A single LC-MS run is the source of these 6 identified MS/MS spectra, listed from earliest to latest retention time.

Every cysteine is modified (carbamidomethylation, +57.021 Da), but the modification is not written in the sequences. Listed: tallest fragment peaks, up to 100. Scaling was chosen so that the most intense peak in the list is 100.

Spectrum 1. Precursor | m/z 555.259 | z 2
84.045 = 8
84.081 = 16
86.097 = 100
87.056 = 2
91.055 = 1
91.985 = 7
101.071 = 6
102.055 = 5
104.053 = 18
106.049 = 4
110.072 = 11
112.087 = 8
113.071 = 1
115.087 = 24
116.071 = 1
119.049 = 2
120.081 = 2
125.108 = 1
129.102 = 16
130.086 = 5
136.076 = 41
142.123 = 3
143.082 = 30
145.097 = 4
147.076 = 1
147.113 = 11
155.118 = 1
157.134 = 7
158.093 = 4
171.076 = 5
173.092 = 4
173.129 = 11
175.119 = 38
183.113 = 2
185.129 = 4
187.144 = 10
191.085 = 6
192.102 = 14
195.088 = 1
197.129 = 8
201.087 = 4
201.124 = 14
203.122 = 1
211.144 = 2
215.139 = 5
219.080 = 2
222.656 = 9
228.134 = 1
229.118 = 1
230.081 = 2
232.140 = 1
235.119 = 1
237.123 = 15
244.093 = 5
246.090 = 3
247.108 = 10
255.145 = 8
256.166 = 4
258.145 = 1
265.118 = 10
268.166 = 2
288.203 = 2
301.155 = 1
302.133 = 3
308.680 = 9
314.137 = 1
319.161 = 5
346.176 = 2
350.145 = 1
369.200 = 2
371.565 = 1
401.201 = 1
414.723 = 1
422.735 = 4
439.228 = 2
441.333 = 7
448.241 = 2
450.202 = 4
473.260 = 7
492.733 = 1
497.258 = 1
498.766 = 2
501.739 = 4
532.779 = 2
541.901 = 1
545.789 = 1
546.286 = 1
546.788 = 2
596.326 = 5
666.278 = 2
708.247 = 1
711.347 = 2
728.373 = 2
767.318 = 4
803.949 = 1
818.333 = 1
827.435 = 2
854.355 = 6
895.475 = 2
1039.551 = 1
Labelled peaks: y1 +K 147.113, y3 +GD 319.161, y4 +M 450.202, y6 +SE 666.278, y7 +T 767.318, y8 +S 854.355, b2 +AA 143.082, b3 +L 256.166, y1-H2O 129.102, y1-NH3 130.086, y3-NH3 302.133, a2 115.087, Imm-E-H2O 84.045, Imm-K-NH3 84.081, Imm-L/I 86.097, Imm-E 102.055, Imm-M 104.053
Peptide call: AALSTSEMGDK (fairly confident)
Modifications: none | Source protein: 3-isopropylmalate dehydrogenase (leuB, A0AAW4AWN7) | Residues whose order the peaks leave open: S6-E7, G9-D10
Likely also present: ITAEVVQHGR, charge 2, m/z 555.31; its peaks: y1 175.119, b2 215.139, y2 232.140, y3 369.200, y4 497.258, y5 596.326, y8 895.475

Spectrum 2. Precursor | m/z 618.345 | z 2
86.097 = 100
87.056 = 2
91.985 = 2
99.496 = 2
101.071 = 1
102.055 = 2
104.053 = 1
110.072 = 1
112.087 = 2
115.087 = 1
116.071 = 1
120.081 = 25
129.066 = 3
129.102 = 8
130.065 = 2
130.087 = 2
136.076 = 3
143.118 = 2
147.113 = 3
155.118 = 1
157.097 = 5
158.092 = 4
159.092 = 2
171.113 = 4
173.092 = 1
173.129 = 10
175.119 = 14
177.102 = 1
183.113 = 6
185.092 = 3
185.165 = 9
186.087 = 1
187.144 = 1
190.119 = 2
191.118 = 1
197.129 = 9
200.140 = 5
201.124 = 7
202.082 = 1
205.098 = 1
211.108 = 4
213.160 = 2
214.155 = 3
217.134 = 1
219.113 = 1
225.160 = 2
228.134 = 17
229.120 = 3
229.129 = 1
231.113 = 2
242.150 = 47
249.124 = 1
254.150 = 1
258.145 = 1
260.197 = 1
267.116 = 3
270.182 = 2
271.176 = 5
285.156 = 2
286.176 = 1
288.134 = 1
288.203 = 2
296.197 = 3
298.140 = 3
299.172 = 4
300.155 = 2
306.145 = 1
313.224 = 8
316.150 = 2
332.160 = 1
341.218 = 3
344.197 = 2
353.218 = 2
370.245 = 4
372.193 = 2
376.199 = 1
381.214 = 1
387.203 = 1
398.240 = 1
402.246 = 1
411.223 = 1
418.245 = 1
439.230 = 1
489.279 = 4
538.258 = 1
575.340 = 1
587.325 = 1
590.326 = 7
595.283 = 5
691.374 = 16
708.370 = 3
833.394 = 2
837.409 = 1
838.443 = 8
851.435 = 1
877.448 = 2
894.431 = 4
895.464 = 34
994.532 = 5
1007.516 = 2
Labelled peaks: y1 +R 175.119, y2 +L 288.203, y3 +N 402.246, y4 +S 489.279, y5 +T 590.326, y6 +T 691.374, y7 +F 838.443, y8 +G 895.464, y9 +V 994.532, b2 +AG 129.066, b3 +L 242.150, b4 +V 341.218, b5 +G 398.240, y1-NH3 158.092, y2-NH3 271.176, y8-H2O 877.448, y8-H2O²⁺ 439.230, a2 101.071, a3 214.155, a4 313.224, a5 370.245, internal-VG-CO 129.102, internal-GL-CO 143.118, internal-VG 157.097, internal-GL 171.113, internal-GF-CO 177.102, internal-LV-CO 185.165, internal-NL-CO 200.140, internal-SN 202.082, internal-GF 205.098, internal-LV 213.160, internal-NL 228.134, internal-FT-H2O 231.113, internal-FT 249.124, internal-GLV 270.182, internal-GFT-H2O 288.134, internal-GFT 306.145, Imm-L/I 86.097, Imm-N 87.056, Imm-R-NH3 112.087, Imm-F 120.081
Peptide call: AGLVGFTTSNLR (confident)
Modifications: none | Source protein: Phosphoribosylformylglycinamidine synthase (purL, A0AAW4AUM6) | Residues whose order the peaks leave open: A1-G2

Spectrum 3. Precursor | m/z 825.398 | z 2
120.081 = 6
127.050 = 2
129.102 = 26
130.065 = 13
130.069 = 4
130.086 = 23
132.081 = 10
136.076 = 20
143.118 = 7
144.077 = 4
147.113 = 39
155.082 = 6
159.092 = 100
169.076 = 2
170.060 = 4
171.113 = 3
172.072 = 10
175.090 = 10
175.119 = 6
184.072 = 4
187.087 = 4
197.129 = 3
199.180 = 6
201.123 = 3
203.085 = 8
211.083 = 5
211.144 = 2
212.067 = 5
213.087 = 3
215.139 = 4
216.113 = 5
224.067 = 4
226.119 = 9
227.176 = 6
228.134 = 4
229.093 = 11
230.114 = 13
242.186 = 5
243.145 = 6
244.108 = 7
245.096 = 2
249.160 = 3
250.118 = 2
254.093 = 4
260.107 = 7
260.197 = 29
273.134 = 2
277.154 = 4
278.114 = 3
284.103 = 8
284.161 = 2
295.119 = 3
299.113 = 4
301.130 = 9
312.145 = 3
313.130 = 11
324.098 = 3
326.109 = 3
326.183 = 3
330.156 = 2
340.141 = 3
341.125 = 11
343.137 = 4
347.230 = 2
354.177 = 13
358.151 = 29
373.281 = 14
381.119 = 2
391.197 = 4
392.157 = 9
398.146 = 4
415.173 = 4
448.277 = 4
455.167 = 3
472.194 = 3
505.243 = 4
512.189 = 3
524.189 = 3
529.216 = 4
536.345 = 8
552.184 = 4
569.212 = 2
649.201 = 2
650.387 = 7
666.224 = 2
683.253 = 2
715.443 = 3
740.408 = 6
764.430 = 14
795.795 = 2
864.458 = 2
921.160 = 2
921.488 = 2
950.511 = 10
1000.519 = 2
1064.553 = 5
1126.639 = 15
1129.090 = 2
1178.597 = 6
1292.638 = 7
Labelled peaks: y1 +K 147.113, y2 +L 260.197, y3 +L 373.281, y4 +Y 536.345, y5 +N 650.387, y6 +N 764.430, y7 +W 950.511, y8 +N 1064.553, y9 +N 1178.597, y10 +N 1292.638, b2 +NG 172.072, b3 +W 358.151, b4 +N 472.194, y1-H2O 129.102, y1-NH3 130.086, y2-H2O 242.186, b3-H2O 340.141, b3-NH3 341.125, b4-NH3 455.167, b5-NH3 569.212, b6-NH3 683.253, a2 144.077, a3 330.156, internal-LL-CO 199.180, internal-GW-CO 216.113, internal-LL 227.176, internal-NN 229.093, internal-GW 244.108, internal-YL-CO 249.160, internal-NY-CO 250.118, internal-WN-CO 273.134, internal-YL 277.154, internal-NY 278.114, internal-WN 301.130, internal-NNN 343.137, internal-NYL 391.197, internal-NNY 392.157, internal-WNN 415.173, internal-NNYL 505.243, internal-WNNN 529.216, Imm-Y 136.076, Imm-W 159.092
Peptide call: NGWNNNWNNYLLK (confident)
Modifications: none | Residues whose order the peaks leave open: N1-G2

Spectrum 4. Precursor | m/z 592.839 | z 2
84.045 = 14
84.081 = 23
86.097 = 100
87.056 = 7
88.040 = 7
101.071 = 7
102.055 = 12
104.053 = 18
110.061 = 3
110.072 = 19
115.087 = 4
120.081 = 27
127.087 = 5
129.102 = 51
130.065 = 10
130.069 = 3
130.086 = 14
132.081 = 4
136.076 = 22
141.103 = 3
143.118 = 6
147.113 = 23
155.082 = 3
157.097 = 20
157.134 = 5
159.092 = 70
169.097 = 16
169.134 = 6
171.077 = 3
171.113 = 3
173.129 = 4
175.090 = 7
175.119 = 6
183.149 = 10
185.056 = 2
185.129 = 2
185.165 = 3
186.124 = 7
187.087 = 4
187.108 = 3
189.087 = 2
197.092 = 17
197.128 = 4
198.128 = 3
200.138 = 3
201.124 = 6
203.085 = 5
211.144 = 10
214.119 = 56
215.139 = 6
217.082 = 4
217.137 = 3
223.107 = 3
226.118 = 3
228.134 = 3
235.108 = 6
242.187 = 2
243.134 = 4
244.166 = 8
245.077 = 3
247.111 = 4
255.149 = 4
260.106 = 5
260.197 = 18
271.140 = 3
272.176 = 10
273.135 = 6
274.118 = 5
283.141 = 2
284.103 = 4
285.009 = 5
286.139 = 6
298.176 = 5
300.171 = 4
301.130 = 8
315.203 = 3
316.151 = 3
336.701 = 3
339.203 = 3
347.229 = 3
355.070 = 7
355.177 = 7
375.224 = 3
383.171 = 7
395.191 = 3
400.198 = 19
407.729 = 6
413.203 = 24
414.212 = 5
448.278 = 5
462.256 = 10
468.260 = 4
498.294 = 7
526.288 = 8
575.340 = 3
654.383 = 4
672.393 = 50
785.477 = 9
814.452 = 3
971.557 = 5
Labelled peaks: y1 +K 147.113, y2 +L 260.197, y3 +D 375.224, y4 +S 462.256, y5 +L 575.340, y6 +P 672.393, y6²⁺ 336.701, y7 +L 785.477, y8 +W 971.557, b2 +VN 214.119, b3 +W 400.198, y1-H2O 129.102, y1-NH3 130.086, y2-H2O 242.187, y6-H2O 654.383, b2-NH3 197.092, b3-NH3 383.171, a2 186.124, internal-LS-CO 173.129, internal-LP-CO 183.149, internal-LS 201.124, internal-LP 211.144, internal-WL-CO 272.176, internal-NW-CO 273.135, internal-PLS 298.176, internal-WL 300.171, internal-NW 301.130, internal-LSD 316.151, internal-PLSD 413.203, internal-NWL 414.212, internal-PLSDL 526.288, Imm-K-NH3 84.081, Imm-L/I 86.097, Imm-N 87.056, Imm-D 88.040, Imm-W 159.092
Peptide call: VNWLPLSDLK (confident)
Modifications: none | Source protein: Cell division protein DedD (DYL72_17630, A0A191W9V0) | Residues whose order the peaks leave open: V1-N2

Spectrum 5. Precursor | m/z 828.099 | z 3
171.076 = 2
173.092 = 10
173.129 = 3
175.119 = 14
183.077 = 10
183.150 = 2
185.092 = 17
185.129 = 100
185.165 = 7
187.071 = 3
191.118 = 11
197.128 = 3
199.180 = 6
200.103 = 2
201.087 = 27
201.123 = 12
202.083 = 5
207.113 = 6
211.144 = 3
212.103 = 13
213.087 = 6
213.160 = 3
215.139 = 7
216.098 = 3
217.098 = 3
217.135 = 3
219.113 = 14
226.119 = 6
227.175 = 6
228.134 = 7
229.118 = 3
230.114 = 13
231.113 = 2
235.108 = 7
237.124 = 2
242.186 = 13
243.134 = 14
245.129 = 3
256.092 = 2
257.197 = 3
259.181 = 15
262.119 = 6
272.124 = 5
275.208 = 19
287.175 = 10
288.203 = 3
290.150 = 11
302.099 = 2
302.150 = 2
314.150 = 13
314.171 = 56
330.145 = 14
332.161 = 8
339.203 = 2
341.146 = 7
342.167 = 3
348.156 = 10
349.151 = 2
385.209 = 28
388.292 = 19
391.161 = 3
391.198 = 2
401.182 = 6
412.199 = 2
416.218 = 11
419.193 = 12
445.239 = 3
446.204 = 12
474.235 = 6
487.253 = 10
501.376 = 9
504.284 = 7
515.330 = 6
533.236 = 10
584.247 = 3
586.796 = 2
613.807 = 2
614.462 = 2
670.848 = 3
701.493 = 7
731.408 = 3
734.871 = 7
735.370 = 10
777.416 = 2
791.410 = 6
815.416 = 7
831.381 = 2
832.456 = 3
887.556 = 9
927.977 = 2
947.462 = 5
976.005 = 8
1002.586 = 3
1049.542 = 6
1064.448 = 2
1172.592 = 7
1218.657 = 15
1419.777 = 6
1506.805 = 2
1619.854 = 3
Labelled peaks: y2 +KK 275.208, y3 +L 388.292, y4 +I 501.376, y5 +L 614.462, y6 +S 701.493, y8 +GE 887.556, y9 +D 1002.586, y11 +SE 1218.657, y15 1619.854, y18²⁺ +PSF 976.005, y19²⁺ +F 1049.542, b2 +AL 185.129, b3 +E 314.171, b4 +A 385.209, y2-H2O 257.197, internal-EDG 302.099, internal-FPS-H2O 314.150, internal-EAF-H2O 330.145, internal-FPS 332.161, internal-EAF 348.156, internal-SFN 349.151, internal-PSFN 446.204, internal-PSFNS 533.236
Peptide call: ALEAFPSFNSSLSEDGESLILKK (confident)
Modifications: none | Residues whose order the peaks leave open: A1-L2, P6-F8, N9-L12, S13-E14, G16-E17
Likely also present: VGALEHAHPWQLEIVAGVIDPNETSEQVIR, charge 4, m/z 827.68; its peaks: y1 175.119, b3 228.134, y2 288.203, y4 515.330, y6 731.408, b8 815.416, y7 832.456, y10 1172.592

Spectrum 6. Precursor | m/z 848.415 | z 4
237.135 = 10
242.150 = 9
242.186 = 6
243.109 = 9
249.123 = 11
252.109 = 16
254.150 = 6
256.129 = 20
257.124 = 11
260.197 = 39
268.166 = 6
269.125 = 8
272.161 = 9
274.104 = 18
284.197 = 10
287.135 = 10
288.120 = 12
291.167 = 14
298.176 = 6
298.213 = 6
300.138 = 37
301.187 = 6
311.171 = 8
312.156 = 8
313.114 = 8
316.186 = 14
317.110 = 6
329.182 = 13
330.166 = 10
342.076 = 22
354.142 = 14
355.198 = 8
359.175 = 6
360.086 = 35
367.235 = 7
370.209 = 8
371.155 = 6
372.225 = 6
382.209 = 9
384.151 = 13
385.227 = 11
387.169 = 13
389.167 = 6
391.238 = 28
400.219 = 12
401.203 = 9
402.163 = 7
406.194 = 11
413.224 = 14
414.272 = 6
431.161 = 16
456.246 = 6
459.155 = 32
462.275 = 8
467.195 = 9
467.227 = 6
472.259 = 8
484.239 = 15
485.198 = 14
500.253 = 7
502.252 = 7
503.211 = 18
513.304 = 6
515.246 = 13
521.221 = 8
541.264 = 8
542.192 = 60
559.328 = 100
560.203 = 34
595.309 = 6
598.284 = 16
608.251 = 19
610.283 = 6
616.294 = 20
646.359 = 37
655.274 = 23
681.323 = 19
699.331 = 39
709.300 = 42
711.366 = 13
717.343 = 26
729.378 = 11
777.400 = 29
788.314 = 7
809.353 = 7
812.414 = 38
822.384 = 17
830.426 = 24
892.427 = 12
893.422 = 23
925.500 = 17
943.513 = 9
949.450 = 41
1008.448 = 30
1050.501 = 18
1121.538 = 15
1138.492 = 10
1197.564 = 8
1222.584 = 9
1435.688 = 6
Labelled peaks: y2 +LK 260.197, y3 +M 391.238, y4 +A 462.275, y5 +P 559.328, y6 +S 646.359, y7 +M 777.400, y8 +D 892.427, y9 +G 949.450, y10 +T 1050.501, y11 +F 1197.564, b3 +TLT 316.186, b5 +DA 502.252, b8 +GSA 717.343, b9 +I 830.426, b10 +I 943.513, y2-H2O 242.186, b3-H2O 298.176, b5-H2O 484.239, b6-H2O 541.264, b8-H2O 699.331, b9-H2O 812.414, b10-H2O 925.500, internal-LGA 242.150, internal-SAI-H2O 254.150, internal-SPA 256.129, internal-GAQ 257.124, internal-SAI 272.161, internal-TGD 274.104, internal-ILG 284.197, internal-AGSA 287.135, internal-TDA 288.120, internal-AII 298.213, internal-PAM 300.138, internal-LTD-H2O 312.156, internal-NSD 317.110, internal-GSAI 329.182, internal-LTD 330.166, internal-LGAQ 370.209, internal-MSPA 387.169, internal-LTDA 401.203, internal-PAML 413.224, internal-DMSP 431.161
Peptide call: TLTDAGSAIILGAQNSDVHNSGAFTGDMSPAMLK (fairly confident)
Modifications: none | Source protein: Triosephosphate isomerase (tpiA, A0ABD4QYZ7) | Residues whose order the peaks leave open: T1-T3, D4-A5, G6-A8, L11-A23, L33-K34
Likely also present: CSEVTLDAITSDDSGK, charge 2, m/z 849.38; its peaks: y3 291.167, y4 406.194, y5 521.221, y6 608.251, y7 709.300, y8 822.384, y9 893.422, y10 1008.448, y11 1121.538, y12 1222.584

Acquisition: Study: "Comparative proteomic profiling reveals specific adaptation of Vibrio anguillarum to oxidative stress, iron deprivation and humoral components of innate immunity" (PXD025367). The biological material was derived from Vibrio anguillarum. Cultures in LB with 2% salt (LBs20) at 25°C harvested at several OD600 values or grown in M9va with salmon serum; pellet and secretome separated, bead homogenization, TCA precipitation, trypsin digestion, nanoLC-MS/MS on Ultimate 3000 with Q Exactive. Proteins were subjected to digestion with trypsin. Peptides were fragmented with HCD and the spectra were recorded on Q Exactive.